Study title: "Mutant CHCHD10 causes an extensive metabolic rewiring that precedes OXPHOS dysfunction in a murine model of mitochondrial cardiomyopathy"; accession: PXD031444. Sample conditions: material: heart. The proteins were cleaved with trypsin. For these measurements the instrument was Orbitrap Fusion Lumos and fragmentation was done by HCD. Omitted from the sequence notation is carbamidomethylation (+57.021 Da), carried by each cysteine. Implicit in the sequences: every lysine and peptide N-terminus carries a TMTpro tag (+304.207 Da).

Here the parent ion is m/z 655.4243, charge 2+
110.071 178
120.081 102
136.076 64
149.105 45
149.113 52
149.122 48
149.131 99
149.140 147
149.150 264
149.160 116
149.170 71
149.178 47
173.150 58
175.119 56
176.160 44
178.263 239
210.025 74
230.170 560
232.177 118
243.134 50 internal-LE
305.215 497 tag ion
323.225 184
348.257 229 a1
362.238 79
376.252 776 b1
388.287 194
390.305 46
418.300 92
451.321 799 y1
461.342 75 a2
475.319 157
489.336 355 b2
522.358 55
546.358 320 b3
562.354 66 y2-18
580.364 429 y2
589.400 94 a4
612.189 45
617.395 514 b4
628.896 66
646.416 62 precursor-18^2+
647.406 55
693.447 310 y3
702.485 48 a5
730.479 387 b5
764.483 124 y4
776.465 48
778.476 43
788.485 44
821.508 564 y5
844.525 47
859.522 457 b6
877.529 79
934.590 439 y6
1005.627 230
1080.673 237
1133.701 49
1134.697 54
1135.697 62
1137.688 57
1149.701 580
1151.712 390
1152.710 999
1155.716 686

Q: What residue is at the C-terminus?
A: Lysine [K].

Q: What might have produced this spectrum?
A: {"ALGALEK": "99%"}

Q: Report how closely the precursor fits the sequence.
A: The deviation from the calculated m/z of 655.4204 is +6.0 ppm.